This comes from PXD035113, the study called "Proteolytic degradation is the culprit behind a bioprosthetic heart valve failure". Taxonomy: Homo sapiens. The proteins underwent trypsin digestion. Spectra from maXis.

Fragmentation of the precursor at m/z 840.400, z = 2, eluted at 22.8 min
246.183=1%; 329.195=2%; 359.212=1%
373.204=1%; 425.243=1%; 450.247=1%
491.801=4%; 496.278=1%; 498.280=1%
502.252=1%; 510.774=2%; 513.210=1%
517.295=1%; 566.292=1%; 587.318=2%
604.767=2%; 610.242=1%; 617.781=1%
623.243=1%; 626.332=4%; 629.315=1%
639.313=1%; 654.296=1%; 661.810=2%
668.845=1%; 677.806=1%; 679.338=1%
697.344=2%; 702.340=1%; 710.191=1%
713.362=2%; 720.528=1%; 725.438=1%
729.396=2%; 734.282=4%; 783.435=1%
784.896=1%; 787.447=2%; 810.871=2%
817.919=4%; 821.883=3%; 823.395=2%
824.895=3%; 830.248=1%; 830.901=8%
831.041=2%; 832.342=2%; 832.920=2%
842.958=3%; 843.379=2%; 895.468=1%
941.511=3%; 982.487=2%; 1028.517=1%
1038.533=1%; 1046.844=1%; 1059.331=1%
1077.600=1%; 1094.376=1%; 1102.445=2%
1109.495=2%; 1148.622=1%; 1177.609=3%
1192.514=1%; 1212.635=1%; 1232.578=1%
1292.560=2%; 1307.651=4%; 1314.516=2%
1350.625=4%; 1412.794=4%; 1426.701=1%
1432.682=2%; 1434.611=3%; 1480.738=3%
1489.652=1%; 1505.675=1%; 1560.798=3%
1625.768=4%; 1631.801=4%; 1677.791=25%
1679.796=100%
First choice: C[+39.9949]TKPDLSNGYISDVK (prob. 0.30); else something else (prob. 0.70)
What each peak is: 246.183 is y_2, 895.468 is y_8, 982.487 is y_9, 1102.445 is b_10-NH3, 1232.578 is b_11, 1307.651 is y_12, 1434.611 is b_13, 1679.796 is precursor